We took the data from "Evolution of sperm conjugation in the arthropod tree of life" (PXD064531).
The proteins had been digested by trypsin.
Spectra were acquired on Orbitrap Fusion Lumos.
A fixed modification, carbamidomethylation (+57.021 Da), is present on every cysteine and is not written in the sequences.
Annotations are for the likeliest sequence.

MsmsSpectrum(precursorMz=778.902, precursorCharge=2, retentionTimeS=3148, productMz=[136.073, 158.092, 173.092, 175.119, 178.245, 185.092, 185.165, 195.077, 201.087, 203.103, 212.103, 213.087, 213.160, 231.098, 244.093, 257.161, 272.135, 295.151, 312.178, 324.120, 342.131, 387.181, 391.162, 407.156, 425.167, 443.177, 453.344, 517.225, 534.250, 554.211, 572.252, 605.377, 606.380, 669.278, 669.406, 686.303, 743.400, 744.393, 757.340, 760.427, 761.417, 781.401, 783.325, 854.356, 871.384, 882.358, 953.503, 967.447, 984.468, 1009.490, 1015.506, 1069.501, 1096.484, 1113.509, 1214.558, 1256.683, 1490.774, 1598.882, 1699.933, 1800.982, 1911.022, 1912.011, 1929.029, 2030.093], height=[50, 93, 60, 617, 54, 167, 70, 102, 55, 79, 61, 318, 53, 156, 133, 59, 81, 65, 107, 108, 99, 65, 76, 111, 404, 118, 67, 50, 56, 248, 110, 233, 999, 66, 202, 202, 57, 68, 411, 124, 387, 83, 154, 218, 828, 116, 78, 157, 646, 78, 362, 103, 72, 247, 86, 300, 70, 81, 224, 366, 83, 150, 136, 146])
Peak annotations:
175.119	y_1
781.401	y_6
1015.506	y_8
213.160	b_2
158.092	y_1-NH3
185.165	a_2
136.073	immonium Y
Peptide matches:
1. LVNSQPHSAVWYR (prob. 90%)
PTMs: none; Elemental formula: C71H105N21O19; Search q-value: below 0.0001; Neutral mass: 1555.789 Da; Order not shown by the fragments: L1-V2, N3-Q5, P6-H7, S8-Y12